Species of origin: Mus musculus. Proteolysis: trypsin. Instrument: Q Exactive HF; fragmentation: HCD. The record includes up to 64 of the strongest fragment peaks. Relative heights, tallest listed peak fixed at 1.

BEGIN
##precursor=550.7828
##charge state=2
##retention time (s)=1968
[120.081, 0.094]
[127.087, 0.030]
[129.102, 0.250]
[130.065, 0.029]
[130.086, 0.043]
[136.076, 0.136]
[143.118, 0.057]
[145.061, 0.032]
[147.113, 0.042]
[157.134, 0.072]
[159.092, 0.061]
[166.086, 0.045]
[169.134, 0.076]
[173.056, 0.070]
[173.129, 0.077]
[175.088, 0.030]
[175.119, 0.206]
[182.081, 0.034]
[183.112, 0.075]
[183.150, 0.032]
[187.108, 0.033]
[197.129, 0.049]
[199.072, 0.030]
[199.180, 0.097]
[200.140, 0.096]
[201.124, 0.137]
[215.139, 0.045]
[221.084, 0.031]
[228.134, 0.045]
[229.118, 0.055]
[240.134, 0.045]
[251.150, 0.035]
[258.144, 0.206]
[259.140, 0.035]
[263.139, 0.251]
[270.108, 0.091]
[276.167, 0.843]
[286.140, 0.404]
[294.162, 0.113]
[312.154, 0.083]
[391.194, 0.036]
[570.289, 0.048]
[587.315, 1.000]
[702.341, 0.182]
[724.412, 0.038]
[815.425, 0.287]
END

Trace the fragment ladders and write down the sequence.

With m/z 550.7828 and charge 2+, the precursor has a neutral mass of 1099.551 Da.

y ladder, starting at 19.018 for water plus a proton, read from the C-terminus:
y1 175.119: +156.101 = R
y2 276.167: +101.048 = T
y3 391.194: +115.027 = D
y5 587.315: +196.121 = a gap that may be P + V (this step gives no order)
y6 702.341: +115.026 = D
y7 815.425: +113.084 = L/I
MH+ - last y ion: 285.13 = a gap that may be E + R, or V + W (this step gives no order)

b ladder from the N-terminus, baseline proton = 1.007:
b2 173.056: +172.049 = a gap that may be D + G (this step gives no order)
b3 286.140: +113.084 = L/I

From these steps alone: <172.049>LLD<196.121>DTR. L = Leu or Ile.

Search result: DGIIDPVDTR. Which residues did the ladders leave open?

Gap 172.049 -> DG (172.048)
Gap 196.121 -> PV (196.121)
The whole peptide comes to 1099.551 Da, against 1099.551 measured.

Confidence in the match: 99%
Peaks accounted for: 145.061 = a2; 169.134 = int PV-CO; 173.056 = b2; 175.119 = y1; 197.129 = int PV; 201.124 = int ID-CO; 229.118 = int ID; 258.144 = a3; 259.140 = y2-NH3; 276.167 = y2; 286.140 = b3; 294.162 = y5²⁺; 312.154 = int DPV; 391.194 = y3; 570.289 = y5-NH3; 587.315 = y5; 702.341 = y6; 815.425 = y7